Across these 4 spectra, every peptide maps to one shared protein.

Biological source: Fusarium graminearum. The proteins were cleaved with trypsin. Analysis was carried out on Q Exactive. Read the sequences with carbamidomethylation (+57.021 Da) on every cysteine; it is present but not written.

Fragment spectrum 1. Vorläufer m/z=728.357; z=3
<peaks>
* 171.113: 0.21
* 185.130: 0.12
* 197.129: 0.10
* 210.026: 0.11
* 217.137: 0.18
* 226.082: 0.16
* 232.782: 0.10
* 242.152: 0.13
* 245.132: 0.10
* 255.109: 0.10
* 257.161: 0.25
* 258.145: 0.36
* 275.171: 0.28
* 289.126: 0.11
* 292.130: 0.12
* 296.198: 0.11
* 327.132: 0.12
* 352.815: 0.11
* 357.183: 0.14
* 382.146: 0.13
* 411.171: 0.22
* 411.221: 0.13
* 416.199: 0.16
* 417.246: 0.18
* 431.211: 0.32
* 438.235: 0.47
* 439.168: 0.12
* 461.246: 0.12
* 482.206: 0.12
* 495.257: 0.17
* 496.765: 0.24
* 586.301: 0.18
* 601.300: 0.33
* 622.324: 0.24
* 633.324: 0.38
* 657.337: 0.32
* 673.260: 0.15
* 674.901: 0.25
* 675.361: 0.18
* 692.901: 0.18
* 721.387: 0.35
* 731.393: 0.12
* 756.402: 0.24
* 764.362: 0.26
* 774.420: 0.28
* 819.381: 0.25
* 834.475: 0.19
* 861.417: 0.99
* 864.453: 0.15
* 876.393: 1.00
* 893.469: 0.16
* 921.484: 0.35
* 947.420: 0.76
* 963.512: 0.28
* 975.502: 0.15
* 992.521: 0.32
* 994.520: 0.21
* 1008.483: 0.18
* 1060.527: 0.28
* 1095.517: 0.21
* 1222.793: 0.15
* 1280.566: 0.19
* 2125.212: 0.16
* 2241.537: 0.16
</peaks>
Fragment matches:
y2 +QK	275.171
y3 +Y	438.235
y4 +Y	601.300
y6 +SM	819.381
y7 +G	876.393
y8 +A	947.420
y9 +L	1060.527
b2 +VA	171.113
b3 +A	242.152
b8	774.420
b9 +F	921.484
b10 +A	992.521
y2-18	257.161
y2-17	258.145
b7-18	657.337
b8-18	756.402
b10-17	975.502
internal SMY	382.146
internal GSMY	439.168
Proposed sequence: VAAQGFTVFAMLAGSMYYQK
Chance of being right: 99%

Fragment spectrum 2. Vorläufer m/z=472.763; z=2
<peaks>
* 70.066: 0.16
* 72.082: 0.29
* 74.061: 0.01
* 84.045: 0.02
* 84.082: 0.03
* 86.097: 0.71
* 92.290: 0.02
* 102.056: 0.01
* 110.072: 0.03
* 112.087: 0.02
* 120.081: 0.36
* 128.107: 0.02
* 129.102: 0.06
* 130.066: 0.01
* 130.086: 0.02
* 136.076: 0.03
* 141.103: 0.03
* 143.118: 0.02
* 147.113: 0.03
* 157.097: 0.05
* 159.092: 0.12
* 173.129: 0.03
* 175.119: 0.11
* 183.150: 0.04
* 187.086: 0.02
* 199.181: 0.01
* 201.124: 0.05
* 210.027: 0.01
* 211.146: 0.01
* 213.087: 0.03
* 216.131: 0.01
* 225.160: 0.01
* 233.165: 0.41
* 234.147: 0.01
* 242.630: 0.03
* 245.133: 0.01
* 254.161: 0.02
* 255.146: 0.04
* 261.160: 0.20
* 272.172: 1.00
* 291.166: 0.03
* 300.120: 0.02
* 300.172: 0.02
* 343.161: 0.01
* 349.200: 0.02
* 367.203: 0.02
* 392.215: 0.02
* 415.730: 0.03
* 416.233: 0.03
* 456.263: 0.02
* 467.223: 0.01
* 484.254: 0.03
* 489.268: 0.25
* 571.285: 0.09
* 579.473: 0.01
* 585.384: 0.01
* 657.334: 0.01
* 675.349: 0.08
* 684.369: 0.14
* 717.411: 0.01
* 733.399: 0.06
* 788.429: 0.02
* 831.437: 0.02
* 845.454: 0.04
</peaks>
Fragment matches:
y1 +K	147.113
y2 +S	234.147
y3 +G	291.166
y4 +T	392.215
y5 +P	489.268
y6 +W	675.349
y7 +L	788.429
y8 +G	845.454
b2 +VG	157.097
b4 +LW	456.263
y1-17	130.086
y6-18	657.334
a2	129.102
internal PTGS	343.161
imm P	70.066
imm V	72.082
imm T	74.061
imm K-17	84.082
imm L/I	86.097
imm W	159.092
Proposed sequence: VGLWPTGSK
Chance of being right: 99%

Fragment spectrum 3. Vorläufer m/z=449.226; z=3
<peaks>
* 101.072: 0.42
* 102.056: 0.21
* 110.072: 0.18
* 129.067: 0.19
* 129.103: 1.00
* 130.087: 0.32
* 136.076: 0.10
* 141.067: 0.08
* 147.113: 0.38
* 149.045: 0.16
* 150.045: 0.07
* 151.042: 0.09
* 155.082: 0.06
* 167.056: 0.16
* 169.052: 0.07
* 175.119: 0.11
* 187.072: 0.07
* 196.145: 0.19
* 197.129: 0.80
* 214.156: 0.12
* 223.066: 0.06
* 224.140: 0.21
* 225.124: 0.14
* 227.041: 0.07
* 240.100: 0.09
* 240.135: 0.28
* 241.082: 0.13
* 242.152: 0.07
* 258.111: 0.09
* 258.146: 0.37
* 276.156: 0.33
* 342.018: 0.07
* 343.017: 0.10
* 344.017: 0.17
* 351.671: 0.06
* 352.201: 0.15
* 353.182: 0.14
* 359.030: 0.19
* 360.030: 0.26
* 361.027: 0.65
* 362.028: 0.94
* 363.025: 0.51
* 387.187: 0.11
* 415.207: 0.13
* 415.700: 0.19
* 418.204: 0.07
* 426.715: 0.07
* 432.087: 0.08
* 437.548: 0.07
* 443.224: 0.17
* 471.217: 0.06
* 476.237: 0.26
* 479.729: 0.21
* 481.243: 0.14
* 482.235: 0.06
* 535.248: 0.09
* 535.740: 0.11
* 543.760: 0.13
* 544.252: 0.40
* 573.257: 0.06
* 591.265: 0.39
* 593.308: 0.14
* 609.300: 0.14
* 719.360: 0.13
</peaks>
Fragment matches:
y1 +K	147.113
y2 +E	276.156
y4 +AE	476.237
y5 +D	591.265
y6 +K	719.360
y10(2+)	609.300
b2 +QL	242.152
y1-18	129.103
y1-17	130.087
y2-18	258.146
y3-18	387.187
y5-18	573.257
y6-17(2+)	351.671
y7-18(2+)	415.207
y7-17(2+)	415.700
y8-18(2+)	479.729
y9-18(2+)	543.760
y9-17(2+)	544.252
b2-18	224.140
b2-17	225.124
b3-18	352.201
b3-17	353.182
b4-18	481.243
b7-18(2+)	426.715
a1	101.072
a2	214.156
prec-18(3+)	443.224
internal DA	187.072
internal QE-18	240.100
internal QE	258.111
imm E	102.056
Proposed sequence: QLQEQKDAEEK
Chance of being right: 99%

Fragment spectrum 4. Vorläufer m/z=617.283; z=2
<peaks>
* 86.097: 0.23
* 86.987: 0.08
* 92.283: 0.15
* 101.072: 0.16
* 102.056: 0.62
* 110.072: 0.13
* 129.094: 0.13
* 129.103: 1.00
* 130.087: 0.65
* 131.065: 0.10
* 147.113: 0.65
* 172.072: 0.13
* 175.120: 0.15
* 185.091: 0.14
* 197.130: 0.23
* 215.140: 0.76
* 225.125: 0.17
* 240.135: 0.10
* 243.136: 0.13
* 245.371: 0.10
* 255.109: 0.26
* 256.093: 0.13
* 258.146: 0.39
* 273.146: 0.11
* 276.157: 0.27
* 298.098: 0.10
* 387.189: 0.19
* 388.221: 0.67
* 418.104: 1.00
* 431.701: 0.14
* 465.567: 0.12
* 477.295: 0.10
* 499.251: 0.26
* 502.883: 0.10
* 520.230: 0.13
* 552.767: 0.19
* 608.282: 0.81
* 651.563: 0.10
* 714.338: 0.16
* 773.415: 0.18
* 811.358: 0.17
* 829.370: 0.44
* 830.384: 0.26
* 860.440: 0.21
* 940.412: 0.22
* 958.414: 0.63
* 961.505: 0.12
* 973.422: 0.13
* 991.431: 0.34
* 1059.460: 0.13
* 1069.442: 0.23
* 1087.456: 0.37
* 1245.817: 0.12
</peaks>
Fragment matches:
y1 +K	147.113
y2 +E	276.157
y4 +DE	520.230
y7(2+) +ARD	431.701
y8 +E	991.431
y9(2+) +L	552.767
b2 +EL	243.136
b6	714.338
b7 +D	829.370
b8 +E	958.414
b9 +E	1087.456
y1-18	129.103
y1-17	130.087
y2-18	258.146
y3-18	387.189
y8-18	973.422
b2-18	225.125
b7-18	811.358
b8-18	940.412
b9-18	1069.442
a1	102.056
a2	215.140
a9	1059.460
prec-18(2+)	608.282
imm L/I	86.097
Proposed sequence: ELEARDDEEK
Chance of being right: 99%

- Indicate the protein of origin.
  HIG1 domain-containing protein (FUG_LOCUS392065, A0A2H3G4D1, Gibberella zeae).

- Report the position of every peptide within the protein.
  VAAQGFTVFAMLAGSMYYQK (75-94), QLQEQKDAEEK (104-114), ELEARDDEEK (121-130), VGLWPTGSK (170-178).

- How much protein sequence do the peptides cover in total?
  23% of the sequence (50 out of 220 residues).